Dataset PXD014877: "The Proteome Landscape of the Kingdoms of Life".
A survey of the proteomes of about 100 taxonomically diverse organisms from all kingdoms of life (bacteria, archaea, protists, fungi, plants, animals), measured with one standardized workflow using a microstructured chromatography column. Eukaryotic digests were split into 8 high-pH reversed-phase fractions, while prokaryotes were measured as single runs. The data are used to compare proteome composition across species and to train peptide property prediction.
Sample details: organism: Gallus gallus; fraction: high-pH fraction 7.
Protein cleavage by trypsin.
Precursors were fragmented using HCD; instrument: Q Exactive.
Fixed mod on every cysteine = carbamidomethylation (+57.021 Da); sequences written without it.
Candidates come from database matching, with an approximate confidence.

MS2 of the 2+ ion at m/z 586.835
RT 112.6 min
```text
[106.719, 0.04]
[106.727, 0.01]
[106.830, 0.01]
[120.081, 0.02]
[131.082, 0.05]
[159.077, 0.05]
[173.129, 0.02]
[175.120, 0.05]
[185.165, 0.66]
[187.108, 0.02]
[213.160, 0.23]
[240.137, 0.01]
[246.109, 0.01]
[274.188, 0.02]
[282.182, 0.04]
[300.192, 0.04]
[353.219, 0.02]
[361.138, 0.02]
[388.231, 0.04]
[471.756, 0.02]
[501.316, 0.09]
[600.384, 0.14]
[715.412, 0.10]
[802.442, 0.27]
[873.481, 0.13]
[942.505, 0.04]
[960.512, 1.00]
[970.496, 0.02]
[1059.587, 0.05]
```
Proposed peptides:
* LVSASDVLNVR | 99%
Elemental formula: C50H89N15O17 | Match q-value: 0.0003 | Neutral mass: 1171.655 Da
Fragment assignments: 131.082 [int SA-CO]; 159.077 [int SA]; 175.120 [y1]; 185.165 [a2]; 187.108 [int VS]; 213.160 [b2]; 246.109 [int SAS]; 274.188 [y2]; 282.182 [b3-H2O]; 300.192 [b3]; 353.219 [b4-H2O]; 361.138 [int SASD]; 388.231 [y3]; 471.756 [y9-H2O^2]; 501.316 [y4]; 600.384 [y5]; 715.412 [y6]; 802.442 [y7]; 873.481 [y8]; 942.505 [y9-H2O]; 960.512 [y9]; 1059.587 [y10]